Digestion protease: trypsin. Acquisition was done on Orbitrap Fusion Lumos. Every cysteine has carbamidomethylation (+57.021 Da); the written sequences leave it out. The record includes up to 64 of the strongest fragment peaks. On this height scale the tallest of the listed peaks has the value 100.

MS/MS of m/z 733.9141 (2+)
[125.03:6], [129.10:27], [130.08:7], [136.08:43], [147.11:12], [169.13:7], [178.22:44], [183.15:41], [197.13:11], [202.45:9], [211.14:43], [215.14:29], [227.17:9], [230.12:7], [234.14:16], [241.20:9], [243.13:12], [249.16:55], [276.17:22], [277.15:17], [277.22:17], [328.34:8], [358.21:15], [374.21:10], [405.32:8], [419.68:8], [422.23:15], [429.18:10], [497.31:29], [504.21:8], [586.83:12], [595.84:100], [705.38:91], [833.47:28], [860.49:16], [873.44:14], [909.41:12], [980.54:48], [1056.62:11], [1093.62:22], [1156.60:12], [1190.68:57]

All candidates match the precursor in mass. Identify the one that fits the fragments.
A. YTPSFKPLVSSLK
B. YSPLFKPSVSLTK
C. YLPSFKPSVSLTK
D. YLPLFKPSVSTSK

Best fit: D

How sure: secure
Peaks accounted for:
| m/z | ion |
|---|---|
| 129.10 | y1-H2O |
| 130.08 | y1-NH3 |
| 136.08 | Y immonium |
| 147.11 | y1 |
| 183.15 | internal LP-CO |
| 211.14 | internal LP |
| 234.14 | y2 |
| 249.16 | a2 |
| 276.17 | internal FK |
| 277.15 | b2 |
| 358.21 | internal PLF |
| 374.21 | b3 |
| 422.23 | y4 |
| 586.83 | y11-H2O++ |
| 595.84 | y11++ |
| 705.38 | y7 |
| 833.47 | y8 |
| 980.54 | y9 |
| 1093.62 | y10 |
| 1190.68 | y11 |